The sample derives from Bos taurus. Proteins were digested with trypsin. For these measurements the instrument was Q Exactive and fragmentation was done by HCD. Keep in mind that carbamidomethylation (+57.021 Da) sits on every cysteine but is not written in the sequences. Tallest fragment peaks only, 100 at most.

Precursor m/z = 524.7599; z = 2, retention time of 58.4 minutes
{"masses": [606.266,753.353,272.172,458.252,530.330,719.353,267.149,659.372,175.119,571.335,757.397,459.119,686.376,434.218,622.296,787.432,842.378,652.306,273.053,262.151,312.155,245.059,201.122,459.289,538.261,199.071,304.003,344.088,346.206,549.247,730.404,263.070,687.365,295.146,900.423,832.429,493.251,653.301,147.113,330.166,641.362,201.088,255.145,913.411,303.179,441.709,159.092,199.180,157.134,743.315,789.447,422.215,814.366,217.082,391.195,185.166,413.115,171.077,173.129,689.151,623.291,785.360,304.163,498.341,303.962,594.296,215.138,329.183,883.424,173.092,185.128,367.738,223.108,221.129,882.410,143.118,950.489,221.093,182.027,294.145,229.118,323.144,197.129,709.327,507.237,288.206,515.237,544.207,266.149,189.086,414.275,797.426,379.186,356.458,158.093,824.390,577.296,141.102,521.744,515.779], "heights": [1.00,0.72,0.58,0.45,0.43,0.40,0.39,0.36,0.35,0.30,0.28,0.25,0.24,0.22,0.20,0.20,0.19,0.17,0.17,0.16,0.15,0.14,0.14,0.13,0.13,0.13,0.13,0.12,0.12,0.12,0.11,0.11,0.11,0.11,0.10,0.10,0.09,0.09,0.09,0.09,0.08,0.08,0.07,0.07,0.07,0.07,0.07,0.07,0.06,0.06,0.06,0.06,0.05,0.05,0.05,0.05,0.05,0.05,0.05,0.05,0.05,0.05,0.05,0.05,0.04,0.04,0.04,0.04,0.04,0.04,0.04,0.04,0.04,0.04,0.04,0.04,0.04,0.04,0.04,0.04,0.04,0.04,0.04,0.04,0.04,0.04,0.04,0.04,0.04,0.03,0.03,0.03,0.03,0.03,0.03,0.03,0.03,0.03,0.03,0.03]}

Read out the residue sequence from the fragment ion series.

The 2+ precursor at m/z 524.7599 corresponds to a neutral mass of 1047.505 Da.

Start at 19.018 (water plus a proton) and follow the y series from the C-terminus:
y1 175.119: +156.101 = R
y ion 303.179: +128.060 = maybe Q, or A + G; order not shown
y ion 434.218: +131.039 = M
y ion 549.247: +115.029 = D
y ion 606.266: +57.019 = G
y ion 719.353: +113.087 = L/I
y ion 832.429: +113.076 = L/I
From the last y ion to the intact peptide (MH+): 216.08 = maybe D + T, or E + S; order not shown

Start at 1.007 (a proton) and follow the b series from the N-terminus:
b2 217.082: +216.075 = maybe D + T, or E + S; order not shown
b3 330.166: +113.084 = L/I

From these steps alone: [216.075 Da]LLGDM[128.060 Da]R. Each L may be isoleucine.

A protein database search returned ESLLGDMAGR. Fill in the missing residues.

ES accounts for the 216.075 gap (calc. 216.075).
AG accounts for the 128.060 gap (calc. 128.059).
Peptide mass: 1047.502 Da (calculated).

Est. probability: 99%
Fragment annotation: 175.119 y1; 303.179 y3; 434.218 y4; 549.247 y5; 606.266 y6; 719.353 y7; 832.429 y8; 217.082 b2; 330.166 b3; 158.093 y1-NH3; 199.071 b2-H2O; 312.155 b3-H2O; 189.086 a2
Likely co-fragmented peptide: FFTNFESR (2+), giving 262.151 y2; 295.146 b2; 391.195 y3; 538.261 y4; 652.306 y5; 753.353 y6; 900.423 y7